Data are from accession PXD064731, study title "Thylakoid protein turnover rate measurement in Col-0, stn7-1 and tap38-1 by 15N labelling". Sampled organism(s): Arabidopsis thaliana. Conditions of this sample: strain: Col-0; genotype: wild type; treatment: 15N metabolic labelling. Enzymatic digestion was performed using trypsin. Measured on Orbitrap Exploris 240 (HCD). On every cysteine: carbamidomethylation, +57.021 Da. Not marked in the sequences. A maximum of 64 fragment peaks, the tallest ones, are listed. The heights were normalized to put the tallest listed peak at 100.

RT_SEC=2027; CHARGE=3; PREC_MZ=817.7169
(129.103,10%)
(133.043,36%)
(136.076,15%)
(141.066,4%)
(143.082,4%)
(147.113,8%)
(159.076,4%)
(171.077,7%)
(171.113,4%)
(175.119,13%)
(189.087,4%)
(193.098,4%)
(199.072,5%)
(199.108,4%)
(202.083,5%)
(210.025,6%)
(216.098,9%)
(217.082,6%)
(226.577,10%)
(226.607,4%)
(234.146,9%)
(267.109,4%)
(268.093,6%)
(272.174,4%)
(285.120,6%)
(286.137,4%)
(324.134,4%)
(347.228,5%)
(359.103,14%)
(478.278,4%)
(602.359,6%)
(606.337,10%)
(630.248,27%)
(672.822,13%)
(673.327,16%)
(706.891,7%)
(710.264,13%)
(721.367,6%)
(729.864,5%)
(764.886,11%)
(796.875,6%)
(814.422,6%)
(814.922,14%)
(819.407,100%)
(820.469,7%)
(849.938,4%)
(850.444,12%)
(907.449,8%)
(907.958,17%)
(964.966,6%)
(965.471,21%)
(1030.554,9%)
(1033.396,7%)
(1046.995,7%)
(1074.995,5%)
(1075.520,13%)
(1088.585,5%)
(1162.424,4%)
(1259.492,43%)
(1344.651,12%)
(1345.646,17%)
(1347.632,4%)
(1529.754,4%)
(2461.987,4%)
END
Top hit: GGSTGYDN(deam)AVALPAGGRGDEEELSK
How sure: 90%
Also possible: none
PTMs: deamidation on N8
Elemental formula: C101H159N29O42
Calculated mass: 2450.1197 Da
Mass error: +3.7 ppm
Share of listed intensity explained: 23%
Order not shown by the fragments: G1-S3, G5-Y6, A11-L12, P13-E22
Peak labels:
m/z 147.113: y1
m/z 234.146: y2
m/z 347.228: y3
m/z 1344.651: y13
m/z 672.822: y13^2
m/z 764.886: y15^2
m/z 814.422: y16^2
m/z 849.938: y17^2
m/z 907.449: y18^2
m/z 964.966: y19^2
m/z 1074.995: y21^2
m/z 202.083: b3
m/z 129.103: y1-H2O
m/z 285.120: b4-H2O
m/z 136.076: Y immonium
m/z 673.327: y13^2+i
m/z 1345.646: y13+i